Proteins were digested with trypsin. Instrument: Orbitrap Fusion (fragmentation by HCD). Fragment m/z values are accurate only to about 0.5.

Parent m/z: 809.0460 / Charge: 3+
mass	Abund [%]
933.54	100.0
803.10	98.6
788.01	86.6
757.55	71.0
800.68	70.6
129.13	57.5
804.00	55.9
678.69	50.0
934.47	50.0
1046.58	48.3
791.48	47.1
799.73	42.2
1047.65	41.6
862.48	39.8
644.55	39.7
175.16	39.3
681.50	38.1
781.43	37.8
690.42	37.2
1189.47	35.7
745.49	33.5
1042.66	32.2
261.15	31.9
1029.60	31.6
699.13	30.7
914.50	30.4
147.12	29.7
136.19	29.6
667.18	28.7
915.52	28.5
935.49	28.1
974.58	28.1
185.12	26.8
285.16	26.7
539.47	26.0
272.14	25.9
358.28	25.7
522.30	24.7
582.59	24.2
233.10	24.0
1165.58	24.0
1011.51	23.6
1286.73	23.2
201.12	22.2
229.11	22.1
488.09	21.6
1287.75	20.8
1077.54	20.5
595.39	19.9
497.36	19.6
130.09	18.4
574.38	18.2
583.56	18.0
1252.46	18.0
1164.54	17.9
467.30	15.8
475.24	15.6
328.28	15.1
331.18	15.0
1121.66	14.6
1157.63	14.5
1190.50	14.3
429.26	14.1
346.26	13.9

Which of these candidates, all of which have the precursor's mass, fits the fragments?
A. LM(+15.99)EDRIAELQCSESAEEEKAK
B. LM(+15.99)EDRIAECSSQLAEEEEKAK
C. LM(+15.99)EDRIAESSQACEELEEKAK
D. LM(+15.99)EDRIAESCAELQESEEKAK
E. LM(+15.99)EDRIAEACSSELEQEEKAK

B

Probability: 99%
What each peak is:
y1-H2O: 129.13
y1: 147.12
y2-NH3: 201.12
a2: 233.10
b2: 261.15
y3-H2O: 328.28
b5++: 331.18
y3: 346.26
y8++: 467.30
y4: 475.24
b8++: 488.09
b9++: 539.47
b12-H2O++: 681.50
b12++: 690.42
precursor-H2O+++: 803.10
y7: 862.48
y8: 933.54
y8 M+1: 934.47
b8: 974.58
y9: 1046.58
b9: 1077.54
y10-NH3: 1157.63
b10: 1164.54